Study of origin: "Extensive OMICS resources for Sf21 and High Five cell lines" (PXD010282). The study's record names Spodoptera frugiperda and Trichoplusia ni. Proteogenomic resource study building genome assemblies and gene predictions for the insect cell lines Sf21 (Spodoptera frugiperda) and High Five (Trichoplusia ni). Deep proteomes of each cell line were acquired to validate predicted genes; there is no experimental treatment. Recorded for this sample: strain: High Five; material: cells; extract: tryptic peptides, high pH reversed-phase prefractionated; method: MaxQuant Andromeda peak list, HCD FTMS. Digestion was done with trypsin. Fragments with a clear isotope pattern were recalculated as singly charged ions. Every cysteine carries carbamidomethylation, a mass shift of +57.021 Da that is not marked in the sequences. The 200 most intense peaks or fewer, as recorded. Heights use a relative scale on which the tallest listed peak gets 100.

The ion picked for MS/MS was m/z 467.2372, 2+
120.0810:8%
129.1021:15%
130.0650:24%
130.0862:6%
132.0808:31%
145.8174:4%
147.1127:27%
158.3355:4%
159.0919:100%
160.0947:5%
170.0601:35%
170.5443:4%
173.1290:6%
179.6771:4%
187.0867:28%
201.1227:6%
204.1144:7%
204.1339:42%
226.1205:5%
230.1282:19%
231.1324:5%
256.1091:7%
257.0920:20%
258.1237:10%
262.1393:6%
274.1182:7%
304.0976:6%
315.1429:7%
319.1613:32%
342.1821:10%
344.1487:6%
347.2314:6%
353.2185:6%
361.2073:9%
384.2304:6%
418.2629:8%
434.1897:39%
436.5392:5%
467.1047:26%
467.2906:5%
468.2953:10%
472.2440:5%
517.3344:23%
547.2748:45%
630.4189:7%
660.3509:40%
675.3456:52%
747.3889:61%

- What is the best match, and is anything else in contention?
  WSILDDGK (prob. 99%)

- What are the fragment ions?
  {"129.1021": "y1-18", "130.0862": "y1-17", "147.1127": "y1", "159.0919": "W immonium", "160.0947": "W immonium iso1", "173.1290": "int. SI-28", "201.1227": "int. SI", "204.1339": "y2", "256.1091": "b2-18", "274.1182": "b2", "319.1613": "y3", "434.1897": "y4", "547.2748": "y5", "660.3509": "y6", "747.3889": "y7"}